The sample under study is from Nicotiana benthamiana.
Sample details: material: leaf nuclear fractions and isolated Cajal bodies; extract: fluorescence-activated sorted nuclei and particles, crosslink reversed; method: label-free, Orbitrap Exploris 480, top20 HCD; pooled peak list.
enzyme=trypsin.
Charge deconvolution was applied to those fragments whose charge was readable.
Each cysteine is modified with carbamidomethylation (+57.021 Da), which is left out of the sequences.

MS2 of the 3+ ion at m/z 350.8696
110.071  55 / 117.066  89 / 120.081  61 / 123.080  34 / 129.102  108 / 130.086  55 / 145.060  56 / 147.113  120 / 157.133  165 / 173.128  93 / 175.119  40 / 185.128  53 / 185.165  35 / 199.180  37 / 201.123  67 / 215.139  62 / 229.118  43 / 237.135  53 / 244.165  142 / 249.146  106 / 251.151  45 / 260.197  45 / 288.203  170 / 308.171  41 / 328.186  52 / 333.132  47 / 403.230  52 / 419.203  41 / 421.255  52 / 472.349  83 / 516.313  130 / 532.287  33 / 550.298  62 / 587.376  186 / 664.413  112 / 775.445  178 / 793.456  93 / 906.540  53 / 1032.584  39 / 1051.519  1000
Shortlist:
#1 GSLEGIHIPK (0.99)
Mods: none
Molecular formula: C47H79N13O14
Intensity explained: 29%
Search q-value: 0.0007
Neutral mass: 1049.587 Da
Peak identities: 775.445 y7-H2O, 244.165 y2, 147.113 y1, 664.413 y6, 129.102 y1-H2O, 793.456 y7, 117.066 a2, 145.060 b2, 110.071 Imm-H, 130.086 y1-NH3, 906.540 y8, 421.255 internal GIHI, 308.171 internal GIH